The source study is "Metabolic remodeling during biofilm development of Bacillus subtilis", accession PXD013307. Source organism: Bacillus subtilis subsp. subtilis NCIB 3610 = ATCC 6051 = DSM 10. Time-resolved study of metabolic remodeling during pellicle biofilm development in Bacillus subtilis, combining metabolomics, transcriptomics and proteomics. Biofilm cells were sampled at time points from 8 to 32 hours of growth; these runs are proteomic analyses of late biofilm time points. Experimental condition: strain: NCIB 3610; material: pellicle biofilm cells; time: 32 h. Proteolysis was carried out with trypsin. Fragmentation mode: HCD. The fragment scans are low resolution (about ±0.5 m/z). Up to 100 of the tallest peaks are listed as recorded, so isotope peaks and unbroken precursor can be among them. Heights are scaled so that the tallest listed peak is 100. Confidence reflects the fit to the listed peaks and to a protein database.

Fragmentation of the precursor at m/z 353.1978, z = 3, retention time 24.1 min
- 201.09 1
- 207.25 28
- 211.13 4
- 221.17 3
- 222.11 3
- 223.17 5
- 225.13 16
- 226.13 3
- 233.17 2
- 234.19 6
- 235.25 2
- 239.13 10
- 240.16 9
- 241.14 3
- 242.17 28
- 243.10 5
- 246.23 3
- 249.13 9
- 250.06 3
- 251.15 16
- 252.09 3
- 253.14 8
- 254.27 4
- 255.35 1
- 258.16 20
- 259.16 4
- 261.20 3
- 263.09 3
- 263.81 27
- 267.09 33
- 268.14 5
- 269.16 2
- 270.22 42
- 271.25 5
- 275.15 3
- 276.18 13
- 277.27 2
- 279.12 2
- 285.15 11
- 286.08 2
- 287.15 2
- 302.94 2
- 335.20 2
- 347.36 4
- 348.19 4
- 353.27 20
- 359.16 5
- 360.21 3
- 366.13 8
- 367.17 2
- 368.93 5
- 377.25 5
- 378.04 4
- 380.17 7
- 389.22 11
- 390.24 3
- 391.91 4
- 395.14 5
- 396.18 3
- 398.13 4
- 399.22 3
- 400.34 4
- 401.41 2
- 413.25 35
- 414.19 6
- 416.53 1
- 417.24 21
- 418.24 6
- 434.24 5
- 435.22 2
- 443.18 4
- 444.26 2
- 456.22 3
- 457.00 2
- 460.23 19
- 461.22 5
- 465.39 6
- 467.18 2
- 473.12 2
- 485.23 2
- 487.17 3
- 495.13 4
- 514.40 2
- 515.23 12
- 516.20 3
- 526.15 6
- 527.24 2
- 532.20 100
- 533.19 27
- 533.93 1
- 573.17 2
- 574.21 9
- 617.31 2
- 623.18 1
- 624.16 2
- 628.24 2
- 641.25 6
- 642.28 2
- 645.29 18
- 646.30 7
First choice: RIFDLHEK [high, 99%]
PTMs: none | Theoretical neutral mass: 1056.5716 Da | Mass error: -0.1 ppm | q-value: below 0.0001 | Species: Bacillus subtilis | Residues whose order the peaks leave open: R1-I2, E7-K8
Fragment ions: [(207.25, "y3 2+"), (242.17, "a2"), (263.81, "y4 2+ or y6 3+"), (267.09, "b4 2+"), (270.22, "b2"), (276.18, "y2"), (389.22, "a3"), (413.25, "y3"), (414.19, "y3 M+1"), (417.24, "b3"), (418.24, "b3 M+1"), (532.20, "b4"), (533.19, "b4 M+1"), (641.25, "y5"), (642.28, "y5 M+1"), (645.29, "b5"), (646.30, "b5 M+1")]